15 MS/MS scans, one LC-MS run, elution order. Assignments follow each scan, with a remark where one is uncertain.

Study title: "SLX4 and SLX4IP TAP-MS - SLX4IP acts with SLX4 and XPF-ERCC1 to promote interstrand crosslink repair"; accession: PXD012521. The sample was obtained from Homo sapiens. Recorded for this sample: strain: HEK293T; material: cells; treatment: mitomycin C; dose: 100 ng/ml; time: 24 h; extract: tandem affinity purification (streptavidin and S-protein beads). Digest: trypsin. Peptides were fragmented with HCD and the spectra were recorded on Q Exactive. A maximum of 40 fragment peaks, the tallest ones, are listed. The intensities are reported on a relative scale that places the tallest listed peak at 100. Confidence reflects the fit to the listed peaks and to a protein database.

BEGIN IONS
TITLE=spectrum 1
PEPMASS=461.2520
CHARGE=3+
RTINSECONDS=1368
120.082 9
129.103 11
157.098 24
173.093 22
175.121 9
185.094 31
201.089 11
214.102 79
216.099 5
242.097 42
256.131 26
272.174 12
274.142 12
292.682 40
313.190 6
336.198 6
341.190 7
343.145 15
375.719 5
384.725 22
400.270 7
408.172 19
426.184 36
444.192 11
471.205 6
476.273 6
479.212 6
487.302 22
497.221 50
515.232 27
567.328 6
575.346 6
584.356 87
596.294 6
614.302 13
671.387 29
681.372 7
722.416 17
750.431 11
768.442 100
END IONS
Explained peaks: none made
Peptide: no confident match

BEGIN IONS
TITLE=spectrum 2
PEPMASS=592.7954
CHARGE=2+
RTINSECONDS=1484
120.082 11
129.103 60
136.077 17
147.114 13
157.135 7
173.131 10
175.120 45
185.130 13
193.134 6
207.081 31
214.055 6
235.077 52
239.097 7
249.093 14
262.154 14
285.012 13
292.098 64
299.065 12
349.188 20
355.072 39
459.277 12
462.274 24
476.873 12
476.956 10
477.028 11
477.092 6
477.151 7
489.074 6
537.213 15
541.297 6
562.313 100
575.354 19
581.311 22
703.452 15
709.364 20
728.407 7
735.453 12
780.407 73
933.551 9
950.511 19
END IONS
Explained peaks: y1 +R 175.120, y2 +S 262.154, y5 +GVY 581.311, y6 +Q 709.364, y7 +A 780.407, y9 +GI 950.511, b2 +M(+31.99)A 235.077, b3 +G 292.098, a2 207.081, int(IA-CO) 157.135, int(IA) 185.130, imm Y 136.077
Peptide: M(+31.99)AGIAQGVYSR, 85%
Modified residues: dioxidation on M1
Bond coverage: 7 of 10
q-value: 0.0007
Source protein: Acyl-CoA dehydrogenase family member 11 (ACAD11, Q709F0)

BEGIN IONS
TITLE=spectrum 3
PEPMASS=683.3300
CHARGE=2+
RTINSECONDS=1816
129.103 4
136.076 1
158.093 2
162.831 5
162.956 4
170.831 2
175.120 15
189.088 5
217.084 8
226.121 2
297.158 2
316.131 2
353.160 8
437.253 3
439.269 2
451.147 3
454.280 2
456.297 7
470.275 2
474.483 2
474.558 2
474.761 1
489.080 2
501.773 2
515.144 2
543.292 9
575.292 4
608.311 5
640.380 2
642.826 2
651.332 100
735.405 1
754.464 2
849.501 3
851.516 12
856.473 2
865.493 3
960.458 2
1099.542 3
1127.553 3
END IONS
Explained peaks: y1 +R 175.120, y4 +PAL 456.297, y8 754.464, y9 +P 851.516, y10++ +E(+21.98) 501.773, y11++ +M(+15.99) 575.292, b2 +SE 217.084, b4 +M(+15.99)E(+21.98) 515.144, y1-NH3 158.093, y4-NH3 439.269, y11-CH4SO++ 543.292, b4-CH4SO 451.147, a2 189.088, prec-CH4SO++ 651.332, int(PGA) 226.121, int(PGAA) 297.158
Peptide: SEM(+15.99)EPGAAVPALR with a sodium ion in place of a proton (+21.982 Da) (unlocalised), 90%
Source protein: Structure-specific endonuclease subunit SLX4 (SLX4, Q8IY92)

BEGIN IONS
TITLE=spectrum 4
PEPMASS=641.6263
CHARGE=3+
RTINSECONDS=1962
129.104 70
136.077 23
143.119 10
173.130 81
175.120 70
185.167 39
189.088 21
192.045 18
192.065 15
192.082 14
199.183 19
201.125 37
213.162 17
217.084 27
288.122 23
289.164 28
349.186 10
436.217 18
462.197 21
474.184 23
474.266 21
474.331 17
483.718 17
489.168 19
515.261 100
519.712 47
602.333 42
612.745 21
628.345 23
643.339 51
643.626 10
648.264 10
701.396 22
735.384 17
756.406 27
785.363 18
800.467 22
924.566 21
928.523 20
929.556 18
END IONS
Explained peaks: y1 +R 175.120, y2 +N 289.164, y4 +PE 515.261, y5 +L 628.345, y7 +GA 756.406, y9++ +D(+37.95)E 519.712, y11++ +QE 648.264, b2 +SE 217.084, b3 +A 288.122, a2 189.088
Peptide: SEAVLQQEDEGALPENR with a calcium ion in place of two protons (+37.947 Da) (unlocalised), 90%
Source protein: Structure-specific endonuclease subunit SLX4 (SLX4, Q8IY92)

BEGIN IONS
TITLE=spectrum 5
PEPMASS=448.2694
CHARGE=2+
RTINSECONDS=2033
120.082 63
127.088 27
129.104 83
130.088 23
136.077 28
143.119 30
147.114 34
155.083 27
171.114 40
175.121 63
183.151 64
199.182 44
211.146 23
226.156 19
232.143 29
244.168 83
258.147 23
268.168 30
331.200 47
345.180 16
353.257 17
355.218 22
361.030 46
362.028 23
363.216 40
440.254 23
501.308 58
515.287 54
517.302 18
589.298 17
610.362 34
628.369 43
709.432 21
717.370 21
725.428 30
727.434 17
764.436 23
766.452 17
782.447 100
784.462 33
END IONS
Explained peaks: y1 +K 147.114, y2 +P 244.168, y5 +GTP(+15.99) 515.287, y5++ 258.147, y6 +I 628.369, y7 +P 725.428, y7++ 363.216, b2 +AV 171.114, b3 +P 268.168, y1-H2O 129.104, y1-NH3 130.088, y2-H2O 226.156, y4-H2O 440.254, y6-H2O 610.362, a2 143.119
Peptide: AVPIGTP(+15.99)PK, 70%

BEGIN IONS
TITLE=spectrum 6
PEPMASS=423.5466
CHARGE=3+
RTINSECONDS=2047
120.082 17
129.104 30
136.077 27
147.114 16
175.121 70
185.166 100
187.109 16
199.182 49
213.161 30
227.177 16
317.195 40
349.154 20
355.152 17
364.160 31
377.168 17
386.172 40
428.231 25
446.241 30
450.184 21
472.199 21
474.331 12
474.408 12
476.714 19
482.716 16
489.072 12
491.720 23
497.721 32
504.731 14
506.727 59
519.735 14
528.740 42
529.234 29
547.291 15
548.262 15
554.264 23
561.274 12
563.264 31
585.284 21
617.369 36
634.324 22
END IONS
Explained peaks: y1 +R 175.121, y3 +AA 317.195, y4 +E 446.241, y5 +T 547.291, y6 +S 634.324, y9++ +GD(+37.95)V 472.199, y10++ +L 528.740, y11++ +L 585.284, b2 +VL 213.161, y4-H2O 428.231, y10-H2O++ 519.735, a2 185.166
Peptide: VLLGDVSTEAAR plus a calcium ion in place of two protons (+37.947 Da), site not determined, 90%
Source protein: Structure-specific endonuclease subunit SLX4 (SLX4, Q8IY92)

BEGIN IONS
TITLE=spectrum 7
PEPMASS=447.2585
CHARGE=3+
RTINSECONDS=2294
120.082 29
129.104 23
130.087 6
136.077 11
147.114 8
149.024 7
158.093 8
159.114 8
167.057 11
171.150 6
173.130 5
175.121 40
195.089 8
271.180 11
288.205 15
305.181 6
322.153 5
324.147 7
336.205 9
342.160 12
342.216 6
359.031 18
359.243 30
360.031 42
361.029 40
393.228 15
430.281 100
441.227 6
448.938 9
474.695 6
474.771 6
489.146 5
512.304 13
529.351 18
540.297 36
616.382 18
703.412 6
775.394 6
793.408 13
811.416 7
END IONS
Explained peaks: y1 +R 175.121, y2 +L 288.205, y3 +A 359.243, y4 +A 430.281, y5 +V 529.351, y6 +S 616.382, y7 +S 703.412, b3 +VVH 336.205, b4 +G 393.228, b5 +F 540.297, b8 +PSS 811.416, y1-NH3 158.093, y2-NH3 271.180, y3-NH3 342.216, b8-H2O 793.408, a2 171.150, a5 512.304, int(HG) 195.089, int(HGF) 342.160, int(VHGF) 441.227, imm F 120.082
Peptide: VVHGFPSSVAALR, 99%
Modified residues: none
Bond coverage: 10 of 12
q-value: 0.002
Source protein: Structure-specific endonuclease subunit SLX1 (SLX1A, Q9BQ83)

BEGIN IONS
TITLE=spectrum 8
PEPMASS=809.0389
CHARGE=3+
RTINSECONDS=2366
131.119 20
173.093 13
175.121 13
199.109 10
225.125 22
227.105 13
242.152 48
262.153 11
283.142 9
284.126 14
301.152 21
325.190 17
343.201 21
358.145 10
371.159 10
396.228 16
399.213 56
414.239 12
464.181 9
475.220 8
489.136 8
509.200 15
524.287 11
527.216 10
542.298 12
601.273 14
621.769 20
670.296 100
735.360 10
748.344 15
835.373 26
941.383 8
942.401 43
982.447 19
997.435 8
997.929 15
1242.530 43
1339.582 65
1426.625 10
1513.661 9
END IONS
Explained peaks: y1 +R 175.121, y2 +S 262.153, y3 +H 399.213, y5 +SD 601.273, y6 +F 748.344, y7 +S 835.373, y8 +F 982.447, y10 +PM(+31.99) 1242.530, y10++ 621.769, y11 +P 1339.582, y11++ 670.296, y12 +S 1426.625, y13 +S 1513.661, y17++ 942.401, b2 +LQ 242.152, b3 +T 343.201, b4 +A 414.239, b5 +Q 542.298, y18-H2O++ 997.435, y18-NH3++ 997.929, b2-NH3 225.125, b3-H2O 325.190, b4-H2O 396.228, b5-H2O 524.287, int(TA) 173.093, int(PE-CO) 199.109, int(PE) 227.105, int(QTA-H2O) 283.142, int(PEG) 284.126, int(QTA) 301.152, int(PPM(+31.99)) 358.145, int(PEGS) 371.159
Peptide: LQTAQPEGSSSPPM(+31.99)FSFSDHSR, 85%
Modified residues: dioxidation on M14
Bond coverage: 15 of 21
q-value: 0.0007
Source protein: Structure-specific endonuclease subunit SLX4 (SLX4, Q8IY92)

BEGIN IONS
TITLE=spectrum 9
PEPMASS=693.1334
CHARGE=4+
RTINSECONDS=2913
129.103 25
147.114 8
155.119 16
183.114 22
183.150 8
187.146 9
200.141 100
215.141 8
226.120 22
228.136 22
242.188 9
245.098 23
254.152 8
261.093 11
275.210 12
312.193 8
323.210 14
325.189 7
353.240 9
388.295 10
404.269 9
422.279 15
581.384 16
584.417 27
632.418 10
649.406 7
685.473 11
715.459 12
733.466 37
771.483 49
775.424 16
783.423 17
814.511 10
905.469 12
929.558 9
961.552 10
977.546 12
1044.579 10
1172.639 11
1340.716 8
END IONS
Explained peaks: y1 +K 147.114, y2 +K 275.210, y3 +L 388.295, y5 +PV 584.417, y7 +ET 814.511, y8 +M(+15.99) 961.552, y13++ 775.424, y15++ +PM(+31.99) 905.469, b2 +NL 228.136, b3 +P 325.189, b6 +PKV 649.406, y1-H2O 129.103, a2 200.141, int(IT-CO) 187.146, int(IT) 215.141, int(PQ) 226.120, int(LK) 242.188, int(PM(+31.99)) 261.093, int(PIT) 312.193, int(PPK) 323.210, int(PPKV) 422.279, int(PPKVPI) 632.418
Peptide: NLPPKVPITPM(+31.99)PQYSIM(+15.99)ETPVLKK, 85%
Modified residues: dioxidation on M11 and oxidation on M17
Bond coverage: 11 of 23
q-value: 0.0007
Source protein: Structure-specific endonuclease subunit SLX4 (SLX4, Q8IY92)

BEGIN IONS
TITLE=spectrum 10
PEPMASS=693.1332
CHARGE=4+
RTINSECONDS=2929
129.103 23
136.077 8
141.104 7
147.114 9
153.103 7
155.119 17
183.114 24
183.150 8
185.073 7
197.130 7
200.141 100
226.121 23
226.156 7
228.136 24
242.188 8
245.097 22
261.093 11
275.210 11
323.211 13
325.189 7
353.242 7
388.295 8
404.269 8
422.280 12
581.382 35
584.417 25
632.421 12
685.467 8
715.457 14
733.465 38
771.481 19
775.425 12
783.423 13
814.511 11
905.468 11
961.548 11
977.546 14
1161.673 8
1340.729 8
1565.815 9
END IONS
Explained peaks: y1 +K 147.114, y2 +K 275.210, y3 +L 388.295, y5 +PV 584.417, y6 +T 685.467, y7 +E 814.511, y8 +M(+31.99) 977.546, y11 +YSI 1340.729, y13++ +PQ 783.423, y15++ +PM(+15.99) 905.468, b2 +NL 228.136, b3 +P 325.189, y1-H2O 129.103, a2 200.141, int(VP) 197.130, int(PQ) 226.121, int(PK) 226.156, int(LK) 242.188, int(PM(+15.99)) 245.097, int(PPK) 323.211, int(PPKV) 422.280, int(PPKVPI) 632.421, imm Y 136.077
Peptide: NLPPKVPITPM(+15.99)PQYSIM(+31.99)ETPVLKK, 75% / NLPPKVPITP(+15.99)MPQYSIM(+31.99)ETPVLKK, 15%
The peaks do not settle the modification site.
Source protein: Structure-specific endonuclease subunit SLX4 (SLX4, Q8IY92)

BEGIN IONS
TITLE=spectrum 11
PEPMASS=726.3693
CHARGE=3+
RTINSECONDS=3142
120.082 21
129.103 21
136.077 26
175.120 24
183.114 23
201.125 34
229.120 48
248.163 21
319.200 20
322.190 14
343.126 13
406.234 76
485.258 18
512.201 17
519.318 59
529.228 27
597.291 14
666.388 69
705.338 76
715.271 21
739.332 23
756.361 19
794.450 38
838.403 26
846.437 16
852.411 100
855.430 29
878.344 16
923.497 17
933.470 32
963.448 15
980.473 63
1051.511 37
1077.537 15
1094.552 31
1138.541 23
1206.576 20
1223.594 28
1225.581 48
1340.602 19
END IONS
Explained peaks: none made
Peptide: no reliable match

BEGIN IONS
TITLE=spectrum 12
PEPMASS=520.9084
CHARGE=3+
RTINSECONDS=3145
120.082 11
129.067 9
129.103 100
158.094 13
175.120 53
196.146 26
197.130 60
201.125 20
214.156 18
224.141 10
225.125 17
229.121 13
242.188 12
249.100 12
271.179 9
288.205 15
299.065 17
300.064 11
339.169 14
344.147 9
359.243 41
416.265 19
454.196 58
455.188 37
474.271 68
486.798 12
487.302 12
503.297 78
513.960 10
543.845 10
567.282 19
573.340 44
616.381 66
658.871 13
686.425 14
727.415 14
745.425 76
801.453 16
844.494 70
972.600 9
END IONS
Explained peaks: y1 +R 175.120, y3 +LA 359.243, y4 +D 474.271, y5 +V 573.340, y6 +L 686.425, y7 +D 801.453, y1-NH3 158.094
Peptide: EHQALQDLVDLAR and an iron(III) ion in place of three protons (+52.911 Da), position not fixed by the fragments, 90%
Source protein: Structure-specific endonuclease subunit SLX4 (SLX4, Q8IY92)

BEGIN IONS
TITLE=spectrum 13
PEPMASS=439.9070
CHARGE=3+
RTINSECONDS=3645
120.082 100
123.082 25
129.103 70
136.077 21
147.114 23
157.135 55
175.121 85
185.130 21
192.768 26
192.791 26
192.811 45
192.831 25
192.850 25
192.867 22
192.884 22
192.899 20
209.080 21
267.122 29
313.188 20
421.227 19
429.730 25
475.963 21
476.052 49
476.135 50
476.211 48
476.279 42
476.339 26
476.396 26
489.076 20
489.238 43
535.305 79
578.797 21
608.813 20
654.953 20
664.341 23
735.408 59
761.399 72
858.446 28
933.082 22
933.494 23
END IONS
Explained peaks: y1 +R 175.121, y4 +GW(+3.99)L 535.305, y5 +E 664.341, y6 +P 761.399, y7 +P 858.446, y7++ 429.730, b2 +AL 185.130, b3 +Q 313.188, a2 157.135, imm F 120.082
Peptide: ALQFPPEGW(+3.99)LR, 85%
Modified residues: oxidation to kynurenine on W9
Bond coverage: 7 of 10
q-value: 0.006
Source protein: Serine/threonine-protein phosphatase PGAM5, mitochondrial (PGAM5, Q96HS1)

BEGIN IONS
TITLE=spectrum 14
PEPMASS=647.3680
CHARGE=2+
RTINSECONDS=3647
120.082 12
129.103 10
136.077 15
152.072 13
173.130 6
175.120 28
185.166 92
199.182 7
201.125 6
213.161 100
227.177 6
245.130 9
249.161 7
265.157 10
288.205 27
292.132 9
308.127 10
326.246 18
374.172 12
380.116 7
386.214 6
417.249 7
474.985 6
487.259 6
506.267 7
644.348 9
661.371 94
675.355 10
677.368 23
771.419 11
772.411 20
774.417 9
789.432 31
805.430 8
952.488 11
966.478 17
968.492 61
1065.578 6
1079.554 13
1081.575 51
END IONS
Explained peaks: none made
Peptide: unidentified

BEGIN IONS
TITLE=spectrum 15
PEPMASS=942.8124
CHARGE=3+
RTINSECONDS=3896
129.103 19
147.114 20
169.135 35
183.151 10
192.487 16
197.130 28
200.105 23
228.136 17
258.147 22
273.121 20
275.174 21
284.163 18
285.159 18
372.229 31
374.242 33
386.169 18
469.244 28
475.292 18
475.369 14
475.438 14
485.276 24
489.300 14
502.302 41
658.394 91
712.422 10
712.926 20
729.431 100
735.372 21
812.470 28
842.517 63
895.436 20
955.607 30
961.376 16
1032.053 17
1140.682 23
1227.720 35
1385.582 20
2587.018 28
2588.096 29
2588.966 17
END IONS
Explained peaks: y1 +K 147.114, y2 +Q 275.174, y3 +V 374.242, y4 +Q 502.302, y6 +GV 658.394, y7 +A 729.431, y8 +L 842.517, y9 +L 955.607, y11 +GQ 1140.682, y12 +S 1227.720, y14++ +PV 712.422, b3 +AAG 200.105, y1-H2O 129.103, y2-NH3 258.147, y4-NH3 485.276, b15-H2O 1385.582, int(PV-CO) 169.135, int(PV) 197.130, int(VQ) 228.136, int(SGQ) 273.121, int(SPV) 284.163, int(GVQ) 285.159, int(PVSGQ) 469.244
Peptide: AAGAGEDADW(+15.99)LEGGSPVSGQLLAGVQVQK, 30%